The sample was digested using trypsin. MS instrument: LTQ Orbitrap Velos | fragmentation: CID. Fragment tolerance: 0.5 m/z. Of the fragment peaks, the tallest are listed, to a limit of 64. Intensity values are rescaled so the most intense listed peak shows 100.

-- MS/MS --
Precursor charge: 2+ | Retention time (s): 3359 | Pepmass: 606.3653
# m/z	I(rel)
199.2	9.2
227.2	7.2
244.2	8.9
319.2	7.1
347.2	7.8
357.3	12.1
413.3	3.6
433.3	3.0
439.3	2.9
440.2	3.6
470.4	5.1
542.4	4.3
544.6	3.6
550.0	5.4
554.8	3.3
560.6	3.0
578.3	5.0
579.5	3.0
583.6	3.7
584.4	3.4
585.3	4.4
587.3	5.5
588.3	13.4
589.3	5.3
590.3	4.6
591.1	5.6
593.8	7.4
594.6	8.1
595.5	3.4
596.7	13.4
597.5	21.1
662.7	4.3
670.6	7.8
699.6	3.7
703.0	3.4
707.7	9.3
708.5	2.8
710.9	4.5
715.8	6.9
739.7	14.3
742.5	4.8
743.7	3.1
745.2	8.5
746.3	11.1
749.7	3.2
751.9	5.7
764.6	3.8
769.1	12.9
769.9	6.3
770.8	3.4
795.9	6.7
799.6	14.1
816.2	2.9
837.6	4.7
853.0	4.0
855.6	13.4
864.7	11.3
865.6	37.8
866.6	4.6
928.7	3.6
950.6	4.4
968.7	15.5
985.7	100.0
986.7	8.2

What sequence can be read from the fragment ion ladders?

The 2+ precursor at m/z 606.3653 corresponds to a neutral mass of 1210.716 Da.

The y-ion series, read from the C-terminus, with a start of 19.018 (water plus a proton):
y2 244.2: +225.2 = a gap, perhaps K/Q + P
y3 357.3: +113.1 = L/I
y4 470.4: +113.1 = L/I
y6 670.6: +200.2 = a gap, perhaps A + E, or C + P, or L/I + S, or T + V
y7 799.6: +129.0 = E
y8 928.7: +129.1 = E
y9 985.7: +57.0 = G
From the last y ion to the whole peptide (MH+): 226.0 = a gap, perhaps E + P, or L/I + L/I

b ions read from the N-terminal end; the starting point is a proton (1.007):
b 413.3: +412.3 = unidentified residues
b 542.4: +129.1 = E
b 742.5: +200.1 = a gap, perhaps A + E, or C + P, or L/I + S, or T + V
b 855.6: +113.1 = L/I
b 968.7: +113.1 = L/I
Taking water and the last b ion from MH+ leaves 225.0 = a gap, perhaps K/Q + P

So far the sequence reads [gap 226.0]GEE[gap 200.1]LL[gap 225.2], with masses in place of the unread parts. Any L could be I.

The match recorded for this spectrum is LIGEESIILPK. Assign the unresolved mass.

226.0: LI, 226.168 by calculation
200.1: SI, 200.116 by calculation
225.2: PK, 225.148 by calculation
Peptide mass: 1210.717 Da (calculated).

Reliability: firm
Annotated peaks: 199.2 a2; 244.2 y2; 357.3 y3; 413.3 b4; 470.4 y4; 542.4 b5; 597.5 precursor-H2O²⁺; 670.6 y6; 742.5 b7; 799.6 y7; 837.6 b8-H2O; 855.6 b8; 928.7 y8; 950.6 b9-H2O; 968.7 b9; 985.7 y9; 986.7 y9 isotope